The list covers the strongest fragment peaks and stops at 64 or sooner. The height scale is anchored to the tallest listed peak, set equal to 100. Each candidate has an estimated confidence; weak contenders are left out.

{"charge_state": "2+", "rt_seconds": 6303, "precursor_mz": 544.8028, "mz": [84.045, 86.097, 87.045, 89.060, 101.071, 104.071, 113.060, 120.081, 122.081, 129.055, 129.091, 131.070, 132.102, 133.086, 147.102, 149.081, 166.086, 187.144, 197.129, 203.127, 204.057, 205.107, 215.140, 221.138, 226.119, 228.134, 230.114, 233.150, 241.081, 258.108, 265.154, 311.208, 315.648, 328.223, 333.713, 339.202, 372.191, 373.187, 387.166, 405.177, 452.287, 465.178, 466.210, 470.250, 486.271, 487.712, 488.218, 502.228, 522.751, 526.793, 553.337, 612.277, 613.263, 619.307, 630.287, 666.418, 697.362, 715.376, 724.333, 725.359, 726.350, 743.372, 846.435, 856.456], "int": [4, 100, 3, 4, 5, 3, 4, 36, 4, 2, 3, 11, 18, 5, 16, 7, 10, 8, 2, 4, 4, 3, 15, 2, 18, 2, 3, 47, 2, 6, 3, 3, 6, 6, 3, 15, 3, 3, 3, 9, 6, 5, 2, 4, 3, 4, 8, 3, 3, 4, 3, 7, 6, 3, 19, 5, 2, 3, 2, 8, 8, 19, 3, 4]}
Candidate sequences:
1. QEFPQILTL, very high
Theoretical neutral mass: 1087.5914 Da; Share of listed intensity explained: 71%; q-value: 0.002; From protein: Endoplasmic reticulum aminopeptidase 1 (ERAP1, Q9NZ08); Residues: 830-838; Taxon: Homo sapiens; Measured neutral mass: 1087.591 Da
Matched peaks:
ion	m/z
immonium L/I	86.097
y2+	233.150
immonium F	120.081
b6+	743.372
b5+	630.287
y1+	132.102
internal PQ	226.119
internal PQI	339.202
y2-H2O+	215.140
b3+	405.177
b6-H2O+	725.359
b6-NH3+	726.350
b5-H2O+	612.277
internal PQIL	452.287
b5-NH3+	613.263
y3-H2O+	328.223
b2+	258.108
a1+	101.071
y6-H2O+	666.418
immonium E-H2O	84.045
b7+	856.456
internal FPQ	373.187
b3-H2O+	387.166
internal FPQI	486.271
b4+	502.228
a6+	715.376
internal PQILT	553.337
a2+	230.114
b2-NH3+	241.081

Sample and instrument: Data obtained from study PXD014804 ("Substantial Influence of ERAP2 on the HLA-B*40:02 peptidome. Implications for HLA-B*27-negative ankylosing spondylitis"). The biological source of the sample is Homo sapiens. Recorded for this sample: strain: HMy2.C1R transfected with HLA-B*40:02; material: B lymphoblastoid cells; extract: HLA class I-bound peptides (W6/32 immunoaffinity, acid elution). Was there a digestion step? No, the peptides were measured without protease treatment. The measurements used Q Exactive as the mass spectrometer and HCD for fragmentation.